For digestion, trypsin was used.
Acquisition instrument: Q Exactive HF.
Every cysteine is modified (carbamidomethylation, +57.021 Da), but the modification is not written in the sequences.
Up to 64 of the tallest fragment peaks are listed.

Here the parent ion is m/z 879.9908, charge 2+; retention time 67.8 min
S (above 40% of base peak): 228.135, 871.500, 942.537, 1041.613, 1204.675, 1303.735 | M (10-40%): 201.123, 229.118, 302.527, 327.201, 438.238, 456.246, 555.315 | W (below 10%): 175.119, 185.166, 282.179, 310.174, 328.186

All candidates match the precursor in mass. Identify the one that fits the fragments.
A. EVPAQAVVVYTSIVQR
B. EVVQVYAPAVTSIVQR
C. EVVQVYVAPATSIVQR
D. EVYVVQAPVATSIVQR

Answer: C, EVVQVYVAPATSIVQR. Matches among the b and y ions: 2 for A, 8 for B, 10 for C and 3 for D.

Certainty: almost certain, 99%
Annotation: 1204.675 y11, 871.500 y8, 942.537 y9, 1041.613 y10, 1303.735 y12, 228.135 int. VQ, 229.118 b2, 555.315 b5, 456.246 b4, 201.123 a2, 438.238 b4-H2O, 327.201 int. VVQ, 175.119 y1, 328.186 b3, 310.174 b3-H2O